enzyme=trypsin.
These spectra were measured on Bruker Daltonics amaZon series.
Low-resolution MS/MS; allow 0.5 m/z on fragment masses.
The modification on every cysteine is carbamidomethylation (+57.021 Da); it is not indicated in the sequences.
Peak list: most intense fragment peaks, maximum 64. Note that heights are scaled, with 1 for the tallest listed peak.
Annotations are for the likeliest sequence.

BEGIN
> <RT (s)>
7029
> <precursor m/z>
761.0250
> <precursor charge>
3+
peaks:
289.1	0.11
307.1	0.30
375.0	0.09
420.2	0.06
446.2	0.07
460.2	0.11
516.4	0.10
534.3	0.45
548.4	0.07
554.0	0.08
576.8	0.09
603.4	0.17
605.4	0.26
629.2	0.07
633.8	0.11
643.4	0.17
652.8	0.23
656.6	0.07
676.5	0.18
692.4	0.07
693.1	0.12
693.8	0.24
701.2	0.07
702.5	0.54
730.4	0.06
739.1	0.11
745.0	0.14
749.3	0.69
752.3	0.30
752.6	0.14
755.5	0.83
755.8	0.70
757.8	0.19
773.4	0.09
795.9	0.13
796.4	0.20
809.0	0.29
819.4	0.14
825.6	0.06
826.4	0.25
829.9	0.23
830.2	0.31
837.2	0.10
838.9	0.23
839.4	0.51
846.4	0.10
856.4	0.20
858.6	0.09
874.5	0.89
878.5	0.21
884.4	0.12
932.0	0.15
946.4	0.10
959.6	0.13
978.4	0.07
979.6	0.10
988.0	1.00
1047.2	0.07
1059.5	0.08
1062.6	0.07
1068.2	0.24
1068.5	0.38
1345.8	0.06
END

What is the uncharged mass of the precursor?
With 1.00728 as the proton mass, (m/z − 1.00728) × 3 = 2280.053 Da.

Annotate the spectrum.
307.1 (y2), 420.2 (y3), 534.3 (y4), 548.4 (b4), 605.4 (y5), 652.8 (b10++), 692.4 (y6), 702.5 (b11++), 749.3 (y7), 755.5 (p-H2O+++), 795.9 (b13++), 819.4 (a7), 830.2 (b14-H2O++), 839.4 (b14++), 858.6 (y15-H2O++), 874.5 (b15++), 878.5 (y8), 988.0 (b17++), 1068.2 (b18++)

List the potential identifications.
IYRDTPTYYMVEGSANICK
How sure: very high
Close rivals: none found

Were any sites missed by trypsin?
The peptide has 1, after R3.

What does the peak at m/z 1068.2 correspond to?
m/z 1068.2 represents b18++, namely the first 18 residues (IYRDTPTYYMVEGSANIC), charge 2+.

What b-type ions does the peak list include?
b4, b10, b11, b13, b14, b15, b17 and b18.

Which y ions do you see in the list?
y2, y3, y4, y5, y6, y7 and y8.